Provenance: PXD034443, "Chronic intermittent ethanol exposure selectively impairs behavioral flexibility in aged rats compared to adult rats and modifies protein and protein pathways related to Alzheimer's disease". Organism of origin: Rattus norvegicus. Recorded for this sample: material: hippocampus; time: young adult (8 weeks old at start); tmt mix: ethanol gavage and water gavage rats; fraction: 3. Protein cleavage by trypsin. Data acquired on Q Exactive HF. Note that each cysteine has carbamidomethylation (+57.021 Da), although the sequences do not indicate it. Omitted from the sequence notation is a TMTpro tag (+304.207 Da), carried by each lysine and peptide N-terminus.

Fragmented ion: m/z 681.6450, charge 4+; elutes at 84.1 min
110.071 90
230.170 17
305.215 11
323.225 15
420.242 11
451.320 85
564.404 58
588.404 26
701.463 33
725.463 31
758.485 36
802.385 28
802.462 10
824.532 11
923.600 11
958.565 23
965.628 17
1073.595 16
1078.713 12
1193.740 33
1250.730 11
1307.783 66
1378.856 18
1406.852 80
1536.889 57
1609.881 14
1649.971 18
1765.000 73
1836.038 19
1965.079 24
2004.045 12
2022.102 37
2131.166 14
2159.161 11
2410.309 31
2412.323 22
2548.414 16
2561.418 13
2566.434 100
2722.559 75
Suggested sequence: DLKLDNVMLDAEGHIK [secure]
Modified residues: only the fixed ones
Formula: C102[13C]21H206N24[15N]6O35S
Error: -0.0 ppm
Intensity explained: 46%
From protein: Protein kinase C gamma type (Prkcg, P63319)
Organism: Rattus norvegicus
Neutral mass: 2722.551 Da
Stretches of unproven order: L2-K3, M8-L9, A11-E12
Peak assignments: imm. H (110.071); whole tag (305.215); b1 (420.242); y1 (451.320); y2 (564.404); y3 (701.463); y4 (758.485); y6 (958.565); b3 (965.628); y7 (1073.595); b4 (1078.713); b5 (1193.740); b6 (1307.783); a7 (1378.856); b7 (1406.852)